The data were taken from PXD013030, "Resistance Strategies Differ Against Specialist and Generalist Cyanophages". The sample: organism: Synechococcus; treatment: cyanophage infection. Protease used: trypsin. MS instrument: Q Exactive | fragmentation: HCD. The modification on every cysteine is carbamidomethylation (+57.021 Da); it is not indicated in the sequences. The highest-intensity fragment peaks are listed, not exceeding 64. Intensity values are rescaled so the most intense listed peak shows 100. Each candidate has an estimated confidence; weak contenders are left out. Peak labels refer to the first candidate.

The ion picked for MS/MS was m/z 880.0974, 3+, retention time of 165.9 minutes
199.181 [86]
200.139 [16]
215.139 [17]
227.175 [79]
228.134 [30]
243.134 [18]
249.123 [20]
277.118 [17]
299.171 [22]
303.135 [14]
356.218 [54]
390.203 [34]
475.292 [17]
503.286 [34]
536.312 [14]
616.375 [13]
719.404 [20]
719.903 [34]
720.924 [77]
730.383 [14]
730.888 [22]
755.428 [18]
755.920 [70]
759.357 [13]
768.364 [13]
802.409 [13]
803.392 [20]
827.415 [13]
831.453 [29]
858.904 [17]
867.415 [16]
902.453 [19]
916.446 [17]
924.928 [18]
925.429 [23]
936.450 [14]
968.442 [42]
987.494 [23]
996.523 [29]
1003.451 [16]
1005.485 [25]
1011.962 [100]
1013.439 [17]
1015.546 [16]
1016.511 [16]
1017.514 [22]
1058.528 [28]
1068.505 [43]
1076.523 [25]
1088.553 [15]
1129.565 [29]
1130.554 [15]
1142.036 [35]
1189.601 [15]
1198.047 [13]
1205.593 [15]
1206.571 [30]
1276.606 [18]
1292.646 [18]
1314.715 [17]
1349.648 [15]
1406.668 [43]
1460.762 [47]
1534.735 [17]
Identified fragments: 536.312 y4, 802.409 y6 +HE, 916.446 y7 +N, 987.494 y8 +A, 1058.528 y9 +A, 1129.565 y10 +A, 1349.648 y12 +GY, 1406.668 y13 +G, 1534.735 y14 +Q, 803.392 y15²⁺ +A, 867.415 y16²⁺ +Q, 924.928 y17²⁺ +D, 968.442 y18²⁺ +S, 1011.962 y19²⁺ +S, 1068.505 y20²⁺ +L, 1142.036 y21²⁺ +F, 1206.571 y22²⁺ +E, 227.175 b2 +LL, 356.218 b3 +E, 503.286 b4 +F, 616.375 b5 +L, 759.357 y14-NH3²⁺, 858.904 y16-NH3²⁺, 1003.451 y19-NH3²⁺, 1198.047 y22-NH3²⁺, 199.181 a2, 475.292 a4, 215.139 internal LE-CO, 243.134 internal LE, 249.123 internal EF-CO, 277.118 internal EF, 390.203 internal LEF, 925.429 y17²⁺+i
Top candidate: LLEFLSSDQAQGGYAAANHEYP[+15.9949]LK, more likely than not or LLEFLSSDQAQGGYAAANH[+15.9949]EYPLK, less likely
Positional isomers that this scan does not fully resolve.
Observed mass: 2637.270 Da